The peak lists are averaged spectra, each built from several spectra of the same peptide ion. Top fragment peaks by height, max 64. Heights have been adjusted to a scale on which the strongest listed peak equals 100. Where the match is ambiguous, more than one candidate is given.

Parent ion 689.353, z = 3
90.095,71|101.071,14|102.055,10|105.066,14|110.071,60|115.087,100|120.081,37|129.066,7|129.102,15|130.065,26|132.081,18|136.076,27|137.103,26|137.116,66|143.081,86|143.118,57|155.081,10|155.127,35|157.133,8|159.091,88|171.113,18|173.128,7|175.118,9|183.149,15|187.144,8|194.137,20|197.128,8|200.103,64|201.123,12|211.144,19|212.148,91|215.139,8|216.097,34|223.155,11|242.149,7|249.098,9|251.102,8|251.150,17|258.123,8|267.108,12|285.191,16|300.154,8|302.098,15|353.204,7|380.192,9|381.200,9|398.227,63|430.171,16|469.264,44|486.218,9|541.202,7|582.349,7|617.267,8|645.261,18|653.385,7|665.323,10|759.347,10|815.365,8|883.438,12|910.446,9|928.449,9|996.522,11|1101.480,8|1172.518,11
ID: AAGLSQYEHLIDDAIAWGK[+8.0142] (99%)
Modifications: a heavy SILAC label on K19; Formula: C87[13C]6H140N22[15N]2O29; Monoisotopic mass: 2065.0360 Da; Matched intensity: 71%; Protein: Transaldolase A (talA, P0A867); Protein positions: 41-59; Taxon: Escherichia coli; Order not fixed by the main ion series: L4-L10
Assignments: y(1) at 155.127; y(2) at 212.148; y(3) at 398.227; y(4) at 469.264; y(5) at 582.349; y(6) at 653.385; y(8) at 883.438; y(9) at 996.522; b(2) at 143.081; b(3) at 200.103; y(1)-H2O at 137.116; y(2)-H2O at 194.137; y(3)-NH3 at 381.200; a(2) at 115.087; int AG at 129.066; int GL-CO at 143.118; int GL at 171.113; int LS-CO at 173.128; int LS at 201.123; int SQ at 216.097; int HL-CO at 223.155; int AGL at 242.149; int EH-H2O at 249.098; int HL at 251.150; int AW at 258.123; int EH at 267.108; int DAI at 300.154; int DDA at 302.098; int EHL at 380.192; int YEH at 430.171; immonium Q at 101.071; immonium E at 102.055; immonium H at 110.071; immonium Y at 136.076; immonium W at 159.091

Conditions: Biological source: Escherichia coli. Fragmented by HCD.